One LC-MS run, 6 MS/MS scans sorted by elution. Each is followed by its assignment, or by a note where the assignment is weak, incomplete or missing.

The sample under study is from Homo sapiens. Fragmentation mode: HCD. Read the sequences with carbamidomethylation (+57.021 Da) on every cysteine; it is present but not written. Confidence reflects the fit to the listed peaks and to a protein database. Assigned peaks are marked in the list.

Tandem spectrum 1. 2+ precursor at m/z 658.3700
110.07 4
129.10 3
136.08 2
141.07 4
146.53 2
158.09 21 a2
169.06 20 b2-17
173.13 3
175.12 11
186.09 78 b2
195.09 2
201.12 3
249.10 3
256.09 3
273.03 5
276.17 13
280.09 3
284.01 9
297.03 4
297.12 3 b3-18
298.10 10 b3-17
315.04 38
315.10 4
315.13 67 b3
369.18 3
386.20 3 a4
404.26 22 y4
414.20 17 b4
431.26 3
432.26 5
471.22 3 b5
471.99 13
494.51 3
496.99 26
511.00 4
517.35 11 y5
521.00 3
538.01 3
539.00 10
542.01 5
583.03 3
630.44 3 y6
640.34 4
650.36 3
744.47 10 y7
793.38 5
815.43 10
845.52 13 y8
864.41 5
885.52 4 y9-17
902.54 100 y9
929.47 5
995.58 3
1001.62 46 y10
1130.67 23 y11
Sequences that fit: {"NAEVGTNLIKVAS": 0.90}
Formula: C56H98N16O20
Intensity explained: 66%
Cleavages seen: 8 of 12

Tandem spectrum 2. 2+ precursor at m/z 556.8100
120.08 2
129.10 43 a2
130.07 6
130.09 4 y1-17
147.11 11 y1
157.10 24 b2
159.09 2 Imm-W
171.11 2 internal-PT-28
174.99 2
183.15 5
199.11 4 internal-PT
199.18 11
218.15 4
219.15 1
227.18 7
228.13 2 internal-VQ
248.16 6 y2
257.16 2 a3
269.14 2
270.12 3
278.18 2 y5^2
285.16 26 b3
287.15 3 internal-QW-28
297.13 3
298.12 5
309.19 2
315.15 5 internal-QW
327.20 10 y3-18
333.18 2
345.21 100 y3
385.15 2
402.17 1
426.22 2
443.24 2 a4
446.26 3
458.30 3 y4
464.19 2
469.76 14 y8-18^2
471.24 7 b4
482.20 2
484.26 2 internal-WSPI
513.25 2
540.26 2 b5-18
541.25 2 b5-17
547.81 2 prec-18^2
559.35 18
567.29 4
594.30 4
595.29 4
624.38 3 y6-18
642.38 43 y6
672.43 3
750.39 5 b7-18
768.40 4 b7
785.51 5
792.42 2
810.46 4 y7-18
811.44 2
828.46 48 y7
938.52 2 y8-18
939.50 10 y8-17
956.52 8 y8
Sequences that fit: {"GVQWSPIPTK": 0.99}
Formula: C52H81N13O14
Intensity explained: 78%
Cleavages seen: 8 of 9

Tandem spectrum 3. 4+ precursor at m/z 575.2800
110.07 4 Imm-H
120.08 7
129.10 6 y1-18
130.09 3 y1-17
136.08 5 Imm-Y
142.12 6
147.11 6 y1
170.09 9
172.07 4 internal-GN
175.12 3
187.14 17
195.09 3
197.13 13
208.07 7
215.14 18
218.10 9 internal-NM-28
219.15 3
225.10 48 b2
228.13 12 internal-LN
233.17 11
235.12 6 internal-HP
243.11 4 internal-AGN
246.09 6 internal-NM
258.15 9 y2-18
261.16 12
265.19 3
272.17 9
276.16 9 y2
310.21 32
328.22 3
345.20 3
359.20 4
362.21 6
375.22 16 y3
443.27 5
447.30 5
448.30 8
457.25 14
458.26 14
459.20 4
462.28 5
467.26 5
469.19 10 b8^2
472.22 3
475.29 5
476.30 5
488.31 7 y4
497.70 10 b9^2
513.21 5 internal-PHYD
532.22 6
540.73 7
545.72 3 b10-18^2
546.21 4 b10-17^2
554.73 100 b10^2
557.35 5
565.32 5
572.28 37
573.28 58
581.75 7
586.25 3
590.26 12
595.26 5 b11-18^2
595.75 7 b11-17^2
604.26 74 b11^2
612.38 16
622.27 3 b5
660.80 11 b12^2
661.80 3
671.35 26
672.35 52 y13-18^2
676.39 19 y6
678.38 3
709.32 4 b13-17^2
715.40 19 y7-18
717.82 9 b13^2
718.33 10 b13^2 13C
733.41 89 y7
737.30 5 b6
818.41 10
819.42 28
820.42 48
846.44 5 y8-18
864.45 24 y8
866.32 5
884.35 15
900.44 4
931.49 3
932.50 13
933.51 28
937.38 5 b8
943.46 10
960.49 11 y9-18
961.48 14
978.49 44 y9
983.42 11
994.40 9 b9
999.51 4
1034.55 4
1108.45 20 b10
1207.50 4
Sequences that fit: {"SHPHYDEAGNVLNMGTSIVEK": 0.90}
Formula: C98H152N28O34S
Intensity explained: 53%
Cleavages seen: 15 of 20

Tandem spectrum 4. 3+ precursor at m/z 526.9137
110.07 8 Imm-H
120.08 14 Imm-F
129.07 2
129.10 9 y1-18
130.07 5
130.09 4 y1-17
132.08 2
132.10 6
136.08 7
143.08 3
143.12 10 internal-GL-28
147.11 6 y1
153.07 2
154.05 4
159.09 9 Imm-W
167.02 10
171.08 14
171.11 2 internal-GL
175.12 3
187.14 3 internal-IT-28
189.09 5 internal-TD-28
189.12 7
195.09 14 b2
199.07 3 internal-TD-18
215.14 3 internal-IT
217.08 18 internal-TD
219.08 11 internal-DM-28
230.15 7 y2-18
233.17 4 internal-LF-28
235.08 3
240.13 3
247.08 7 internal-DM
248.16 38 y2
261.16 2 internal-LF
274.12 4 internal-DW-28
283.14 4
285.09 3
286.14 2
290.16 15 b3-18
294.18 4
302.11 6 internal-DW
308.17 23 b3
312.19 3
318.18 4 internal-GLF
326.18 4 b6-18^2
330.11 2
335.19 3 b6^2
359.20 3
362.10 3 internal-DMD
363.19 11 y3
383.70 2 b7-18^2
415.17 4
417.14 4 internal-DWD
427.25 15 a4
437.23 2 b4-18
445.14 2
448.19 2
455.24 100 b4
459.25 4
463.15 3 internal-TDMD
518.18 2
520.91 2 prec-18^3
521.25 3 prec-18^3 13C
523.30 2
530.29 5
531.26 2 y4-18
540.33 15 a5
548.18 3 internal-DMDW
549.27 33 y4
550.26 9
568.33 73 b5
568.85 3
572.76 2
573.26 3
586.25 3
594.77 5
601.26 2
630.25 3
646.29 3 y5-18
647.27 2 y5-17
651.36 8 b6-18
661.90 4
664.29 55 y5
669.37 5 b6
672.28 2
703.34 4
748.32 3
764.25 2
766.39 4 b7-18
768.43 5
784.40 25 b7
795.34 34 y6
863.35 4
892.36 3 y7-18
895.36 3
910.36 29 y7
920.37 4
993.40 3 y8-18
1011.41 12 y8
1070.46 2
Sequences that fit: {"HGLFITDMDWDTK": 0.99}
Formula: C71H103N17O22S
Intensity explained: 80%
Cleavages seen: 11 of 12

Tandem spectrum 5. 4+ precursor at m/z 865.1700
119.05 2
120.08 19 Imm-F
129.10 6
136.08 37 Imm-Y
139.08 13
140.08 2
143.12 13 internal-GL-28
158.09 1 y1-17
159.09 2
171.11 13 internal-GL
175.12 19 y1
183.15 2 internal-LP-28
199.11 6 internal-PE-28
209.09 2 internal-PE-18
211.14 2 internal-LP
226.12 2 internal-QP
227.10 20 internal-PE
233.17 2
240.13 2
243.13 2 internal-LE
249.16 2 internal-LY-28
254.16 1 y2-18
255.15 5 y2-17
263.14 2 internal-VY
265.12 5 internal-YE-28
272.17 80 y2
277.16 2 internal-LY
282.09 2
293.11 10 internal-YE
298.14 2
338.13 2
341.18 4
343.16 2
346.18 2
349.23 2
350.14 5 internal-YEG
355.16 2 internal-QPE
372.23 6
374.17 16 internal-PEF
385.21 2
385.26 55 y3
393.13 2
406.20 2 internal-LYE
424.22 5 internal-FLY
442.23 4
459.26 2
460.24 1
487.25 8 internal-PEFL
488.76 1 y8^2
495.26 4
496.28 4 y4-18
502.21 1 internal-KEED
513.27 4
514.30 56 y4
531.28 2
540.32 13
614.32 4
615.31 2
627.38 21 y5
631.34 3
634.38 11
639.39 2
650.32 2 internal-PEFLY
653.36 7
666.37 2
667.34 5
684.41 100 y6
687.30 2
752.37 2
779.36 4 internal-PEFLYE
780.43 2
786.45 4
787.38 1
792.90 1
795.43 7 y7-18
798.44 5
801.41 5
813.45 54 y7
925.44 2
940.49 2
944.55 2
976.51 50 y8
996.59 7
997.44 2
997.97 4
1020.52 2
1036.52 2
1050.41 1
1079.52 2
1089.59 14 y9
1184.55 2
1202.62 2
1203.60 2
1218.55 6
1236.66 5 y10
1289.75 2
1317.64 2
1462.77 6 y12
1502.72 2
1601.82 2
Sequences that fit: {"[Acetyl]-ASTTATALKEEDGQVYCQPEFLYEGLELPR": 0.85}
Formula: C152H233N37O53S
Intensity explained: 78%
Cleavages seen: 11 of 29

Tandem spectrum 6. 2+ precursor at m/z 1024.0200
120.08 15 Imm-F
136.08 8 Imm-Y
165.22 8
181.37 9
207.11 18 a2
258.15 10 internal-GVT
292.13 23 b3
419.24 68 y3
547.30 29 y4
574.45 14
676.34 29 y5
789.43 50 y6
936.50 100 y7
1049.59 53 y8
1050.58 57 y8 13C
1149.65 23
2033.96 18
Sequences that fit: {"SFGVTENYVIFLEQPFR selected as M+1": 0.80, "SFGVTEN[Deamidated]YVIFLEQPFR": 0.10}
Deamidation and a 13C precursor both add about 1 Da.